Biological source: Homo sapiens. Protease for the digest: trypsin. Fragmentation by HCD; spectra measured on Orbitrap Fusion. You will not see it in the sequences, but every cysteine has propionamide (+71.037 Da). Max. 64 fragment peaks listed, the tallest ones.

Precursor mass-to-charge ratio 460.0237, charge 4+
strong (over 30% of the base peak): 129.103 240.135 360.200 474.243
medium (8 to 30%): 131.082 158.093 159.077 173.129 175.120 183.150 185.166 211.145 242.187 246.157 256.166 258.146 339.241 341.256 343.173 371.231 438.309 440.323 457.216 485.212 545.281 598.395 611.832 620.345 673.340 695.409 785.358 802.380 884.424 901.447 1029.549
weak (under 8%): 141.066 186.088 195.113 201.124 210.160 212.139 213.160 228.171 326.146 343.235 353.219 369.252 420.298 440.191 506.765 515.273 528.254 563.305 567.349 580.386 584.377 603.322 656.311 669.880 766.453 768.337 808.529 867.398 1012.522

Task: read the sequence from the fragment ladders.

In neutral form, the 4+ precursor at m/z 460.0237 has a mass of 1836.066 Da.

The y series goes from the C-terminus, and its starting value is water plus a proton (19.018):
y1 175.120: +156.102 = R
y2 246.157: +71.037 = A
y3 360.200: +114.043 = N
y4 474.243: +114.043 = N
y5 545.281: +71.038 = A
y6 673.340: +128.059 = Q
y7 802.380: +129.040 = E
y8 901.447: +99.067 = V
y9 1029.549: +128.102 = K
Whole peptide (MH+) minus the last y ion: 807.52 = an unread stretch

b series from the N-terminal end, starting value H+ (1.007):
b2 159.077: +158.070 = maybe A + S, or G + T; order not shown
b3 258.146: +99.069 = V
b4 371.231: +113.085 = L/I
b6 598.395: +227.164 = maybe K + V; order not shown
b8 808.529: +210.134 = maybe L/I + P; order not shown

These steps get as far as [158.070 Da]VL[227.164 Da][210.134 Da]KVEQANNAR, leaving the gaps open. L = Leu or Ile.

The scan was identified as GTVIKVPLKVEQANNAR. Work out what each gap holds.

The gap of 158.070 is GT, calculated 158.069.
The gap of 227.164 is KV, calculated 227.163.
The gap of 210.134 is PL, calculated 210.137.
Its calculated mass is 1836.058 Da, and the precursor gives 1836.066.

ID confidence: near certain, 99%
What each peak is: 131.08: a2, 141.07: b2-H2O, 158.09: y1-NH3, 159.08: b2, 173.13: TV-CO internal, 175.12: y1, 183.15: PL-CO internal, 185.17: VI-CO internal, 186.09: AN internal, 201.12: TV internal, 211.15: PL internal, 213.16: VI internal, 228.17: KV internal, 240.14: b3-H2O, 242.19: IK internal, 246.16: y2, 258.15: b3, 339.24: PLK internal, 341.26: VIK internal, 343.17: y3-NH3, 343.24: a4, 353.22: b4-H2O, 360.20: y3, 371.23: b4, 438.31: IKVP internal, 440.32: VIKV internal, 457.22: y4-NH3, 474.24: y4, 506.77: y9-NH3++, 515.27: y9++, 528.25: y5-NH3, 545.28: y5, 563.31: y10-NH3++, 567.35: PLKVE internal, 580.39: b6-H2O, 598.40: b6, 611.83: y11-NH3++, 620.35: y11++, 656.31: y6-NH3, 669.88: y12++, 673.34: y6, 695.41: PLKVEQ internal, 785.36: y7-NH3, 802.38: y7, 808.53: b8, 884.42: y8-NH3, 901.45: y8, 1012.52: y9-NH3, 1029.55: y9